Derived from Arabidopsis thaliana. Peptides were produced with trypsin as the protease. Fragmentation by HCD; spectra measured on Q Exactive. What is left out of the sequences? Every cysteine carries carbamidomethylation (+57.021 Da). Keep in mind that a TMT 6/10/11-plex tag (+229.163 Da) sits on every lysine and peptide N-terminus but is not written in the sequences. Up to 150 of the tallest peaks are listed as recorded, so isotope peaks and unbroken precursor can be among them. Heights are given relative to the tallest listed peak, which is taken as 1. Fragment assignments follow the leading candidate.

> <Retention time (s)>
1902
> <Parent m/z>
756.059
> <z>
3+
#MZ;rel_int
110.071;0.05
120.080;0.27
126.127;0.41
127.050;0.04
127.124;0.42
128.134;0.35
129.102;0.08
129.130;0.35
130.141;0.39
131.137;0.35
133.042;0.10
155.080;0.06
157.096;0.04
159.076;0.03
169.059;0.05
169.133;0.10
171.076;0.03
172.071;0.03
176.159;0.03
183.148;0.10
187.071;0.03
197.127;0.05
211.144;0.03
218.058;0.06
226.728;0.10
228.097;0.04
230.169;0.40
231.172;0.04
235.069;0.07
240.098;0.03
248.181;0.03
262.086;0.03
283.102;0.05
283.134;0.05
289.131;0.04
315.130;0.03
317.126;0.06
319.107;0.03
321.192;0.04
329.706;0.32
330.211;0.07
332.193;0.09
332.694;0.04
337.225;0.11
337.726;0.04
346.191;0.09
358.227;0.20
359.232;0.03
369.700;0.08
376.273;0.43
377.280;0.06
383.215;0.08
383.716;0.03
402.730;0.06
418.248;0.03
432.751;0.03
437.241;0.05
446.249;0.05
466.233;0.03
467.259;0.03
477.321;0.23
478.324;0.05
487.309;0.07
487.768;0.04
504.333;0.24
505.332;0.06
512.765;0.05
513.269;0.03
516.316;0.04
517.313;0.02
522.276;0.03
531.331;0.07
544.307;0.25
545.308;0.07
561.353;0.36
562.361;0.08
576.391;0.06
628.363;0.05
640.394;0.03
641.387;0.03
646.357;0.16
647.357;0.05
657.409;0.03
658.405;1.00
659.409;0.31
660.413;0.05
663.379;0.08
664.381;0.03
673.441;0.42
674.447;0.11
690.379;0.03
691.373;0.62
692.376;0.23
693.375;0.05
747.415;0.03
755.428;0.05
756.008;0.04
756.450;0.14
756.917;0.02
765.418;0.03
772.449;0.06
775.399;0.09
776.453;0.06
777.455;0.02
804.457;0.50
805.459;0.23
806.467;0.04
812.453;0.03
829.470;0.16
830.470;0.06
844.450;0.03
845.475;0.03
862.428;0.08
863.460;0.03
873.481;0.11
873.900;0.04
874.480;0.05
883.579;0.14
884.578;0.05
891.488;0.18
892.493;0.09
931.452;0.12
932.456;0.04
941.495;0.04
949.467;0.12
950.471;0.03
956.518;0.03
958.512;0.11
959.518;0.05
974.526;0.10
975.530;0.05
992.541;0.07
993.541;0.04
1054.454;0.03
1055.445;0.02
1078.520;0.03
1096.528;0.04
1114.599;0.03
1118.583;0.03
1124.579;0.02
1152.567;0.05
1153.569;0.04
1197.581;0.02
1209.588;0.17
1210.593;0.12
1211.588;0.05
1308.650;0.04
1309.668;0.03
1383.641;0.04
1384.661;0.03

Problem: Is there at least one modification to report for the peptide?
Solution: The answer is no.

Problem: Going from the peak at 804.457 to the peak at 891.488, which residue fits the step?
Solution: The step is 87.031; serine (S) has residue mass 87.032 and matches it.

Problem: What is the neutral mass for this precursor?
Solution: Multiplying (m/z − 1.00728) by 3 gives a neutral mass of 2265.155 Da.

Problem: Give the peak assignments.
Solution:
376.273	y1 +K
504.333	y2 +Q
561.353	y3 +G
658.405	y4 +P
329.706	y4²⁺
772.449	y5 +N
829.470	y6 +G
958.512	y7 +E
1114.599	y9 +GV
358.227	b1 +Q
544.307	b2 +W
691.373	b3 +F
804.457	b4 +I
891.488	b5 +S
992.541	b6 +T
1152.567	b7 +C
1209.588	b8 +G
1308.650	b9 +V
487.309	y2-NH3
640.394	y4-H2O
321.192	y4-NH3²⁺
873.481	b5-H2O
974.526	b6-H2O
516.316	a2
663.379	a3
776.453	a4
1124.579	a7
129.102	int. GV-CO
155.080	int. PG
157.096	int. GV
159.076	int. EG-CO
169.059	int. EG-H2O
172.071	int. GN
187.071	int. EG
218.058	int. CG
262.086	int. TC
283.134	int. PGQ
317.126	int. CGV
319.107	int. TCG
120.080	imm F
133.042	imm C(cam)
230.169	tag ion
126.127	reporter ion
127.124	reporter ion
128.134	reporter ion
129.130	reporter ion
130.141	reporter ion
131.137	reporter ion
231.172	tag ion iso1
330.211	y4²⁺ iso1
359.232	b1 iso1
377.280	y1 iso1
505.332	y2 iso1
517.313	a2 iso1
545.308	b2 iso1
562.361	y3 iso1
659.409	y4 iso1
660.413	y4 iso2
664.381	a3 iso1
692.376	b3 iso1
693.375	b3 iso2
777.455	a4 iso1
805.459	b4 iso1
806.467	b4 iso2
830.470	y6 iso1
874.480	b5-H2O iso1
892.493	b5 iso1
959.518	y7 iso1
975.530	b6-H2O iso1
993.541	b6 iso1
1153.569	b7 iso1
1210.593	b8 iso1
1211.588	b8 iso2
1309.668	b9 iso1

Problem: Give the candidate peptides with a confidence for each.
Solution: QWFISTCGVEGNPGQK [99%]
Probable second peptide in the scan: STIDESSFTGEPLPVTK (3+, m/z 756.07): b2 418.248, y2 477.321, b3 531.331, y3 576.391, b4 646.357, y4 673.441, b5 775.399, b6 862.428, y6 883.579, b7 949.467, b8 1096.528, b9 1197.581, b11 1383.641